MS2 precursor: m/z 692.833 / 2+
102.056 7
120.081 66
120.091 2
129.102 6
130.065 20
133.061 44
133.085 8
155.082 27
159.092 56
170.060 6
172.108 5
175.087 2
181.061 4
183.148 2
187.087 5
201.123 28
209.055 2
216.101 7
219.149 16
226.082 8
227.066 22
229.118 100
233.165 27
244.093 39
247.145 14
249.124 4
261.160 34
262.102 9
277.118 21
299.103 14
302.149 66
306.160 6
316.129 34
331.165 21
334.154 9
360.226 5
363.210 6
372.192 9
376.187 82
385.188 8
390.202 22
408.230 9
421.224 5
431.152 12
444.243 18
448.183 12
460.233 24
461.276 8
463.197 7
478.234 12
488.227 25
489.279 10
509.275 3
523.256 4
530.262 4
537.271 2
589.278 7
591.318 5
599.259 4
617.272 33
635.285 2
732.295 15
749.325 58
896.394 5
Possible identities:
1) VEFLFPGFWEN	0.99
Theoretical neutral mass: 1383.6499 Da
Explained intensity: 75%
Backbone bonds with an ion: 7 of 10
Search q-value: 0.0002
Stretches of unproven order: V1-E2, P6-F8
Labelled peaks:
mz,ion
102.056,imm. E
120.081,imm. F
133.061,y1
155.082,int(PG)
159.092,imm. W
201.123,a2
229.118,b2
233.165,int(FL-CO)
244.093,y2-H2O
249.124,int(EF-CO)
261.160,int(FL)
262.102,y2
277.118,int(EF)
302.149,int(FPG)
306.160,int(FW-CO)
316.129,int(WE)
334.154,int(FW)
372.192,int(EFL-H2O)
376.187,b3
390.202,int(EFL)
408.230,int(FLF)
431.152,y3-NH3
448.183,y3
463.197,int(FWE)
488.227,int(PGFW)
537.271,int(EFLF)
617.272,int(PGFWE)
732.295,y6-NH3
749.325,y6
896.394,y7

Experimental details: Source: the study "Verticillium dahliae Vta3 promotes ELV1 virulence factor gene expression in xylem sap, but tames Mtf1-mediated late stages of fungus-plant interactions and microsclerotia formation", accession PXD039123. The sample was prepared from Verticillium dahliae JR2. The sample: strain: JR2; material: mycelium; medium: potato dextrose medium; time: 5 days growth; extract: GFP-Trap pull-down eluate. Proteins were cut into peptides with trypsin. Spectra were acquired on Q Exactive HF. Fragment m/z values are singly charged equivalents where a charge could be assigned, and as recorded otherwise.